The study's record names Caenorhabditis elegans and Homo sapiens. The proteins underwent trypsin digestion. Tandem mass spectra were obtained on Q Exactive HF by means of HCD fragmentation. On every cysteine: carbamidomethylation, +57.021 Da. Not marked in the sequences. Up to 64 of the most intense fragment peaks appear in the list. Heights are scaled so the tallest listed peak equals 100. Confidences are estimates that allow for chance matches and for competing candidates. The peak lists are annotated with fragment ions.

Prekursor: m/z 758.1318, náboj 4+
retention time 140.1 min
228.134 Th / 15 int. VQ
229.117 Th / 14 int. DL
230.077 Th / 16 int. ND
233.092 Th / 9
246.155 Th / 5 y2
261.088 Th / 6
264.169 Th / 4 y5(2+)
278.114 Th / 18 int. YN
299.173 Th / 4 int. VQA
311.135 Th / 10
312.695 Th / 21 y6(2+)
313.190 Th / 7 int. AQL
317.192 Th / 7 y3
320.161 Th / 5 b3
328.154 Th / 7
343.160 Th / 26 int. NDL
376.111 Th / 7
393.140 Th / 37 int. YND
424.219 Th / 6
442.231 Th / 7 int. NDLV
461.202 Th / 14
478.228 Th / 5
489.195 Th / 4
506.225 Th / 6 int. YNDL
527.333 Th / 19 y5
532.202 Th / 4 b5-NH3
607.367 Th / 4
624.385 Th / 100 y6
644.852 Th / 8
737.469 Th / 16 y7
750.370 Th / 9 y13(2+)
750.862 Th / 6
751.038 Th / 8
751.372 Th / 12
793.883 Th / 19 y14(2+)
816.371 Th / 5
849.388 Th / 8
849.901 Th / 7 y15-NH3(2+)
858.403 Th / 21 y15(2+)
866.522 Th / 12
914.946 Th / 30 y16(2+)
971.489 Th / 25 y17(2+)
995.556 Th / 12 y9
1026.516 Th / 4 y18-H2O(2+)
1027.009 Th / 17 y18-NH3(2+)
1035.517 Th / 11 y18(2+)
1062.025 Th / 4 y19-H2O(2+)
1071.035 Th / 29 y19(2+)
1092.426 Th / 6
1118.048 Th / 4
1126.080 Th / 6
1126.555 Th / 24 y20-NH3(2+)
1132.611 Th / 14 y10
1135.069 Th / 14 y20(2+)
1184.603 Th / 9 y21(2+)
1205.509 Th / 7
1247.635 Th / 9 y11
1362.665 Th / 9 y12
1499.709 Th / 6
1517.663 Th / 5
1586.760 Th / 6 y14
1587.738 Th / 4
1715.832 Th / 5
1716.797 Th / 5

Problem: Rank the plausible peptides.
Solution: GVYNDLVQAQLLESHDDHEELPPLAAR (confidence 99%)

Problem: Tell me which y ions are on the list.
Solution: y2, y3, y5, y6, y7, y9, y10, y11, y12, y13, y14, y15, y16, y17, y18, y19, y20 and y21.